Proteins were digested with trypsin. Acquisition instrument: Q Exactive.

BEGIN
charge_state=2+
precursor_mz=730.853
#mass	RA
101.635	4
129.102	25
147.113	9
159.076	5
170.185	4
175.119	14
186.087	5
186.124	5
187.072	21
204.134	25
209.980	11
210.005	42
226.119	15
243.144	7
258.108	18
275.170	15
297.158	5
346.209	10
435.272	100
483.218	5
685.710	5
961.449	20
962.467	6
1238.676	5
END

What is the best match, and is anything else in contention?
  DAANKAQSEAEAAGK | near certain, 99%

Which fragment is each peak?
129.102 -> y1-H2O; 204.134 -> y2; 187.072 -> b2; 961.449 -> y10; 258.108 -> b3; 275.170 -> y3; 346.209 -> y4; 147.113 -> y1; 483.218 -> b5-NH3; 159.076 -> a2; 186.124 -> y2-H2O

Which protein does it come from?
Isocitrate dehydrogenase [NADP] (icd, P39126), residues 264 to 278.

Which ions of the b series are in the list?
b2 and b3.

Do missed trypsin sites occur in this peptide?
The peptide has 1, after K5.